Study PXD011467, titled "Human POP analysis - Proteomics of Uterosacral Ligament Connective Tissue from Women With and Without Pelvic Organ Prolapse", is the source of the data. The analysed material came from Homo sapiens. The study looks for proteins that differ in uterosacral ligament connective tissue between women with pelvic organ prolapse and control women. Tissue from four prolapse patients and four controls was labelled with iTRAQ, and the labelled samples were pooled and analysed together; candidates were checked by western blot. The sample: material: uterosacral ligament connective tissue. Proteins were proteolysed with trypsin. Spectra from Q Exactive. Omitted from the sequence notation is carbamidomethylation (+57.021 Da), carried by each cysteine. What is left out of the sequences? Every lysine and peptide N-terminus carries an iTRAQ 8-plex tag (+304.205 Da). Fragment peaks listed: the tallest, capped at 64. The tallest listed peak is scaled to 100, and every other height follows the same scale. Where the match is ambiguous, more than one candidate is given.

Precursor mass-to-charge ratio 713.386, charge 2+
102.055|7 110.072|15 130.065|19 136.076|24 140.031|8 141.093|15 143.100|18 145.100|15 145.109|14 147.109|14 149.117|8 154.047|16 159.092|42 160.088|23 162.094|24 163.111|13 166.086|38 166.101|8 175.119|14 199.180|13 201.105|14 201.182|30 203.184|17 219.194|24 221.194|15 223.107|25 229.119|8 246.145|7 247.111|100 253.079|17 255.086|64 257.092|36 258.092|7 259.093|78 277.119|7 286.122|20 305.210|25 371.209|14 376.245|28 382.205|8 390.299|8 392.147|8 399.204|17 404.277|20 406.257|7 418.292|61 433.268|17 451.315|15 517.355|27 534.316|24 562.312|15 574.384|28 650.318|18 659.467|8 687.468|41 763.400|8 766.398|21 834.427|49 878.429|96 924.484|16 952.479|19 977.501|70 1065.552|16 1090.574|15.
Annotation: y1 +F 166.086, y2 +G 223.107, b1 +A 376.245, b3 +CN 650.318, b4 +L 763.400, b5 +D 878.429, b6 +V 977.501, b7 +I 1090.574, intact tag 305.210
What it could be:
* ACNLDVILGF | 99%
Elemental formula: C57[13C]7H104N15[15N]O18S; Backbone bonds with an ion: 8 of 9; Source protein: Collagen alpha-3(VI) chain (COL6A3, P12111); Species: Homo sapiens; Measured neutral mass: 1424.757 Da; Peptide ends: one end was not made by the enzyme